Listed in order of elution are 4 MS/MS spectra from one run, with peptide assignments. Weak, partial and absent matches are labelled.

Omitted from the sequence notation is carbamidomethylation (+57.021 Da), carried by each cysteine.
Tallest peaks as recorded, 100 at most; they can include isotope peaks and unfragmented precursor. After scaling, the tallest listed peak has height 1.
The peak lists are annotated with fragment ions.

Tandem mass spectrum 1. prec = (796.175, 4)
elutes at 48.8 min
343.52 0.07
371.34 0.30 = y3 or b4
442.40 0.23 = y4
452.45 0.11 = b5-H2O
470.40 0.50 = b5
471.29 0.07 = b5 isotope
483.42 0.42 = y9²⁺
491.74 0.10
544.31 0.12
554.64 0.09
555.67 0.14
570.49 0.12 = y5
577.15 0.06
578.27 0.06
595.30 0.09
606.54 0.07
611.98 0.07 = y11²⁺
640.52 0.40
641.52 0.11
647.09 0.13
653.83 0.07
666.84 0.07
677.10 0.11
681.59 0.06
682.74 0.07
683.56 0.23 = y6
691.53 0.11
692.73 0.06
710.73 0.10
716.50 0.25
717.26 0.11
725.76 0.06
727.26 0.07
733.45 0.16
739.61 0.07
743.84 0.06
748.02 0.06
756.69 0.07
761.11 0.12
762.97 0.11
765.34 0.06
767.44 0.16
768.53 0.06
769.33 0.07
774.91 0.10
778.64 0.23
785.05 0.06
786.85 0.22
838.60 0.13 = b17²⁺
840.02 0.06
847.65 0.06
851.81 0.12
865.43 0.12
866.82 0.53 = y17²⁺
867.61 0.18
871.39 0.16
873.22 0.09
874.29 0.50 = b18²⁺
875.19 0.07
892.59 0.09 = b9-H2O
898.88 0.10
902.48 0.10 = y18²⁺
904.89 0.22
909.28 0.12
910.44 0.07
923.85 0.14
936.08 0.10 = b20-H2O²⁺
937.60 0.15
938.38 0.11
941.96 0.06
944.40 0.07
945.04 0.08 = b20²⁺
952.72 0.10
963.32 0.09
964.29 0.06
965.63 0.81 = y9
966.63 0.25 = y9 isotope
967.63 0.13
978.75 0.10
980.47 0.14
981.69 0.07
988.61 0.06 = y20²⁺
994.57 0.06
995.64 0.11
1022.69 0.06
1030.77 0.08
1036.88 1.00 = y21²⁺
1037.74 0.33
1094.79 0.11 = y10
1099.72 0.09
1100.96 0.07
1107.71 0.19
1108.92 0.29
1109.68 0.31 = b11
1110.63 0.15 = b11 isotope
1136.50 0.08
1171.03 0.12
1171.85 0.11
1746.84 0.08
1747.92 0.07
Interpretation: TAVVVPQSQAQPATAPQ[Deamidated]AAAAQEPGQIQAPVR, favoured; alternatively TAVVVPQSQAQ[Deamidated]PATAPQAAAAQEPGQIQAPVR, outside chance
The site of the modification is ambiguous.
Organism: Mus musculus

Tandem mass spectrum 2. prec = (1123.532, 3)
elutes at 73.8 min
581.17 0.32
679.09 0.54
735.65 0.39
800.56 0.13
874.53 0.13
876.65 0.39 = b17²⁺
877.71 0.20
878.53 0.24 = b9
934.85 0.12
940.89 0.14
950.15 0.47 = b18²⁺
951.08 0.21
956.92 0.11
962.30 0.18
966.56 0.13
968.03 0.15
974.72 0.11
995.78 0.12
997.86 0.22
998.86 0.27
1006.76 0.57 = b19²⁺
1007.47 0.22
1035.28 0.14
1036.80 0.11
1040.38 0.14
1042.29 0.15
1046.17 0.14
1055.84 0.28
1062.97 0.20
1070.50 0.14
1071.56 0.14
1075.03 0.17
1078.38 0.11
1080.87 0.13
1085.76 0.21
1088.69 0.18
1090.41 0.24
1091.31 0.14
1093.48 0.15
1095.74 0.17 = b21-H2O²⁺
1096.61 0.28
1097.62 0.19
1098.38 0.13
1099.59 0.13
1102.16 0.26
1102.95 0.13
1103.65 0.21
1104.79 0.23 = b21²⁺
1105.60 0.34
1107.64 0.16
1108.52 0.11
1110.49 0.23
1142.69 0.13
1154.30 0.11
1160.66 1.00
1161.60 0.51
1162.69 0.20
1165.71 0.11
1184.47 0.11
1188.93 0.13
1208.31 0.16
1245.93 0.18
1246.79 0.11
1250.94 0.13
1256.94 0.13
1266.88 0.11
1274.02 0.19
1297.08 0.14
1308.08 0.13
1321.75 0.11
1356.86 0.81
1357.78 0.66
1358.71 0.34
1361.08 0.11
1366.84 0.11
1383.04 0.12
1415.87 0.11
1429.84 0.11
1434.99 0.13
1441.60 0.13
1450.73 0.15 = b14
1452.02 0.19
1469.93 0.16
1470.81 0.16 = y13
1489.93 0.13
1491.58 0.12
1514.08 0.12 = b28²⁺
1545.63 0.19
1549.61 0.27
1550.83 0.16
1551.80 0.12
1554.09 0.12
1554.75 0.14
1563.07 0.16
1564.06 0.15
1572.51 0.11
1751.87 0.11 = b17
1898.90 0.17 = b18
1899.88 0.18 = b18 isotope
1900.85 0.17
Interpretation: YSSDPTGAVTEDNIDDAFLPVPEYVN[Deamidated]QSVPK, outside chance; alternatively YSSDPTGAVTEDNIDDAFLPVPEYVNQSVPK isolated at M+1, outside chance; alternatively YSSDPTGAVTEDNIDDAFLPVPEYVNQ[Deamidated]SVPK, outside chance; alternatively YSSDPTGAVTEDN[Deamidated]IDDAFLPVPEYVNQSVPK, outside chance

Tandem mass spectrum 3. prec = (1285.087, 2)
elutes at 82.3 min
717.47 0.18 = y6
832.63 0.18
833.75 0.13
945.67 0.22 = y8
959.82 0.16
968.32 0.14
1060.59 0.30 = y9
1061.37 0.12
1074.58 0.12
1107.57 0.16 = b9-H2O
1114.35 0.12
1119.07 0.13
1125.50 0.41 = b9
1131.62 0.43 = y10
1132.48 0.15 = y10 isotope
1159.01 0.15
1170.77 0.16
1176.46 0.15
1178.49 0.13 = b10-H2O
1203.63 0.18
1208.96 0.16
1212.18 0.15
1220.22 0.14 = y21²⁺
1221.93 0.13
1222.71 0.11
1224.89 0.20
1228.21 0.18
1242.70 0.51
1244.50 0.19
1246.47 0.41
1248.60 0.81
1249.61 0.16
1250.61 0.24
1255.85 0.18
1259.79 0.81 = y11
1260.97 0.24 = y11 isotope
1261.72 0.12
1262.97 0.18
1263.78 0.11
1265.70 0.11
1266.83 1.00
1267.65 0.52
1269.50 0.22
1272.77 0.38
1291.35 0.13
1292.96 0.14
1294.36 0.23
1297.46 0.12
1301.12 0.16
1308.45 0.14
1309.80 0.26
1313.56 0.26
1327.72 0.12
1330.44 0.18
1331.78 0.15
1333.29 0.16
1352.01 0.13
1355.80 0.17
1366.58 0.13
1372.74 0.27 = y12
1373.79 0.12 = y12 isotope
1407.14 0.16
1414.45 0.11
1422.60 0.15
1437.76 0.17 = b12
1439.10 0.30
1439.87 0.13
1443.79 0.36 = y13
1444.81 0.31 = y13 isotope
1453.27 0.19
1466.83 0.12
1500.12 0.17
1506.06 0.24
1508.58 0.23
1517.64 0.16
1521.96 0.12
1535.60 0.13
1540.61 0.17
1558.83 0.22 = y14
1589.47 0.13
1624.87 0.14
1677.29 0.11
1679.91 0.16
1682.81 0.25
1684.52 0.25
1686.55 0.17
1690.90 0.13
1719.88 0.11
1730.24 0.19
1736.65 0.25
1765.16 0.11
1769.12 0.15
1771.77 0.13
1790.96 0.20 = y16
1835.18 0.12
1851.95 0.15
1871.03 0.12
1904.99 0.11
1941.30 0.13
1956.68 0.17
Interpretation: EKDFEETMDALQADIDQLEAEK isolated at M+1, secure
Formula: C108H170N26O44S
Theoretical neutral mass: 2567.1585 Da
Organism: Mus musculus

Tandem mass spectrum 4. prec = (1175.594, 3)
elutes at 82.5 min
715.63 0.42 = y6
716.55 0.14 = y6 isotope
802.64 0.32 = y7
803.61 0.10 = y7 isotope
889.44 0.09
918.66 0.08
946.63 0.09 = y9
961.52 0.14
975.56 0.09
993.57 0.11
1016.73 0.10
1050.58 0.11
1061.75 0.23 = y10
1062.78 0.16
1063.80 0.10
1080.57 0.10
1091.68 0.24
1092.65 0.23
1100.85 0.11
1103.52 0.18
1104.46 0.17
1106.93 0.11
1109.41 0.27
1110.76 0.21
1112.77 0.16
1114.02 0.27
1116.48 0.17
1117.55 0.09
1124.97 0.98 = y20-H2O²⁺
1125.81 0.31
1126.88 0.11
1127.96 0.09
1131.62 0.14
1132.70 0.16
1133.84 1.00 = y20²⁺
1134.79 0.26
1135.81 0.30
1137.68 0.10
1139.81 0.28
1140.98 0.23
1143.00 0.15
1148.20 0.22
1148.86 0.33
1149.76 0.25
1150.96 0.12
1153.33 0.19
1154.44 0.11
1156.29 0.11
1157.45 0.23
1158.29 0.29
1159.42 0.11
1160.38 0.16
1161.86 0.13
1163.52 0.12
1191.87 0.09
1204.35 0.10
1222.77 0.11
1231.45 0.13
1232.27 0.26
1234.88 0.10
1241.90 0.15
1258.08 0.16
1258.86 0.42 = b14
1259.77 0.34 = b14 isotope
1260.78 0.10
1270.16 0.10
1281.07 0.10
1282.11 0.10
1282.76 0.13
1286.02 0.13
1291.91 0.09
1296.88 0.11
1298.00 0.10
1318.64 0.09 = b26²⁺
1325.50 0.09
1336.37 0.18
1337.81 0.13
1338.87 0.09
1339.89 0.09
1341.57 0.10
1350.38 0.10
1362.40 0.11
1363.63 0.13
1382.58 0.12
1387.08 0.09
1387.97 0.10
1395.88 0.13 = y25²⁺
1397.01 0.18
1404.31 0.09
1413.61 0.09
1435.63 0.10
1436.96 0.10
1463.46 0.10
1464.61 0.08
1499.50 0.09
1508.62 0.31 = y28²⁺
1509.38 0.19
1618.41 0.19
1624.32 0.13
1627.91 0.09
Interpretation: LGLPGAPGALNTPVPM[Oxidation]NLFATWEVDGSSPSCVPR isolated at M+1, favoured; alternatively LGLPGAPGALNTPVPM[Oxidation]N[Deamidated]LFATWEVDGSSPSCVPR, outside chance
The extra dalton could be deamidation or an isotope peak.
Organism: Mus musculus

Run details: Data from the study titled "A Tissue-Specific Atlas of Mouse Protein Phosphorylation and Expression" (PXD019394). This sample is of Mus musculus origin. Tissue protein extracts separated by SDS-PAGE (65 µg), gel slices digested in-gel with trypsin; phosphopeptides enriched by SCX fractionation and IMAC; LC-MS/MS on LTQ-Velos-Orbitrap. Recorded for this sample: run type: fraction series; material: brain; extract: whole proteome, in-gel tryptic digest; fraction: 4. The peptides result from digestion with trypsin. The peptide ions were fragmented by CID. Fragment m/z values are accurate only to about 0.5.